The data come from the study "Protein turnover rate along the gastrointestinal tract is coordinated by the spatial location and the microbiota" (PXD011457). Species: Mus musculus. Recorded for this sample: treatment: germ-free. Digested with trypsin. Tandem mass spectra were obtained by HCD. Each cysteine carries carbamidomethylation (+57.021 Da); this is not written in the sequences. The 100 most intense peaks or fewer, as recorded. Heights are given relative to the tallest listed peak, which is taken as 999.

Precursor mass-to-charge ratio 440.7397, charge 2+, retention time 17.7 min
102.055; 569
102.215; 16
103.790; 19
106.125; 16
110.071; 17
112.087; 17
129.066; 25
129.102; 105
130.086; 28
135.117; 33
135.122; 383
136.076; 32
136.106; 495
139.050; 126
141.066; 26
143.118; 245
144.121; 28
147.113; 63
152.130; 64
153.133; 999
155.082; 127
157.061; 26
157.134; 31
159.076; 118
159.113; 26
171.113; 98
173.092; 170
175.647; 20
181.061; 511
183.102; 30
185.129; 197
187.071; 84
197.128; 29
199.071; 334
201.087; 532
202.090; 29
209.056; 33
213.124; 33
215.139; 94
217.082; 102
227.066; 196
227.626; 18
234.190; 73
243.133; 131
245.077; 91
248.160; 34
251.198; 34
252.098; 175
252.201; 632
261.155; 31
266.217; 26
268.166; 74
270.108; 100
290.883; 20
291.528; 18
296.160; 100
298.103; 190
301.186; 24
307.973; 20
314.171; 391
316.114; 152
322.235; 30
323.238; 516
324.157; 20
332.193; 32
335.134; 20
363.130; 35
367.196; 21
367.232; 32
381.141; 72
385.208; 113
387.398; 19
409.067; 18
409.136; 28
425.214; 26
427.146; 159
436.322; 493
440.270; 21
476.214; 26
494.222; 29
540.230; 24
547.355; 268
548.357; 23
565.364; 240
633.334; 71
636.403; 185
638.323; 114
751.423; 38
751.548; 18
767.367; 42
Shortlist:
* EDAELAVK[+6.0201] (99%)
Molecular formula: C31[13C]6H63N9O15 | Mass error: +0.4 ppm | Share of listed intensity explained: 73% | Bond coverage: 7 of 7 | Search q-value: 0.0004 | Protein match: 2-Hydroxyacid oxidase 2 (Hao2, Q9NYQ2) | Residues whose order the peaks leave open: none
Peak labels: 102.055 a1 | 135.122 y1-H2O | 136.106 y1-NH3 | 143.118 int. AV-CO | 144.121 int. AV-CO isotope | 153.133 y1 | 157.134 int. LA-CO | 159.076 int. DA-CO | 171.113 int. AV | 173.092 int. AE-CO | 185.129 int. LA | 187.071 int. DA | 201.087 int. AE | 202.090 int. AE isotope | 215.139 int. EL-CO | 217.082 a2 | 227.066 b2-H2O | 234.190 y2-H2O | 243.133 int. EL | 245.077 b2 | 252.201 y2 | 296.160 int. AEL-H2O | 298.103 b3-H2O | 314.171 int. AEL | 316.114 b3 | 323.238 y3 | 385.208 int. AELA | 427.146 b4-H2O | 436.322 y4 | 540.230 b5-H2O | 547.355 y5-H2O | 548.357 y5-H2O isotope | 565.364 y5 | 636.403 y6 | 751.423 y7